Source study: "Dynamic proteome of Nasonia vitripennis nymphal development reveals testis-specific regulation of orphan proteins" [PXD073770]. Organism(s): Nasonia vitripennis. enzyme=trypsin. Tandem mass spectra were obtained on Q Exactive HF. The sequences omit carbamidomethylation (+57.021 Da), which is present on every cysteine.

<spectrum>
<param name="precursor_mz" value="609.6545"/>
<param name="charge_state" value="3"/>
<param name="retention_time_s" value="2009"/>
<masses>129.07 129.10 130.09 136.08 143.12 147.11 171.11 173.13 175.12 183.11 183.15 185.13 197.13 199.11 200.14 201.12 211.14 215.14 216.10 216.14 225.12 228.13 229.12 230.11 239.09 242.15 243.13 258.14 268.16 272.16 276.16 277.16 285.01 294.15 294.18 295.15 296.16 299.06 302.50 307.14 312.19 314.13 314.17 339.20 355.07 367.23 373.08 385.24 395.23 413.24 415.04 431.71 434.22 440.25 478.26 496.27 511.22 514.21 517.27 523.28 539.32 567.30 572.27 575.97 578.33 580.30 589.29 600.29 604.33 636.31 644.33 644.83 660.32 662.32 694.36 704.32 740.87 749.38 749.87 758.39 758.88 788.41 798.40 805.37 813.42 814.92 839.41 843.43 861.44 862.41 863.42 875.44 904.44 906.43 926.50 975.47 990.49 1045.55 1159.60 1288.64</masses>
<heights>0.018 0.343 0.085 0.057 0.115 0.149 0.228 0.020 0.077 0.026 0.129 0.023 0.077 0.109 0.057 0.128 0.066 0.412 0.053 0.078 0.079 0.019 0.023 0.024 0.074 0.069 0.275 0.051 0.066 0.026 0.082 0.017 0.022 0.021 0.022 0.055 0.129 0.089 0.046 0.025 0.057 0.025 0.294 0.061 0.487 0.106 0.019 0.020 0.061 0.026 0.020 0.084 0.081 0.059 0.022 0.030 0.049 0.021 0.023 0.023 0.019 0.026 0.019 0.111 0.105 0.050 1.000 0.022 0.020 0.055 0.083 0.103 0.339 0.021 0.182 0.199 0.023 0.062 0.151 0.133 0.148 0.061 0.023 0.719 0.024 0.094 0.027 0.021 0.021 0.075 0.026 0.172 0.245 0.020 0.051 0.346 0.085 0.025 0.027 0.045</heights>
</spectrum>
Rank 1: TPIQVENGLSKPESAEK
Certainty: 99%
PTMs: none | Formula: C78H131N21O29 | Monoisotopic mass: 1825.9422 Da | Bond coverage: 13 of 16 | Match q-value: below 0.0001 | Precursor neutral mass: 1825.942 Da | Order not fixed by the main ion series: P12-E13, S14-E16
Matched peaks:
129.10	y1-H2O
130.09	y1-NH3
147.11	y1
171.11	a2
199.11	b2
258.14	y2-H2O
294.18	b3-H2O
312.19	b3
314.13	PES internal
339.20	PIQ internal
434.22	y4
440.25	b4
514.21	PESAE internal
523.28	y10++
539.32	b5
575.97	y16+++
580.30	y11++
636.31	y12-NH3++
644.83	y12++
660.32	y6
694.36	y13++
749.38	y14-H2O++
749.87	y14-NH3++
758.39	y14++
758.88	y14++ isotope
788.41	y7
814.92	y15++
839.41	b8
875.44	y8
1045.55	y10
1159.60	y11
1288.64	y12
Apparently also in the isolation window: ELAVTDPSETR [z=2] - y1 175.12, b2 243.13, y2 276.16, b3 314.17, b4 413.24, y5 589.29, y6 704.32, y7 805.37, y8 904.44, y9 975.47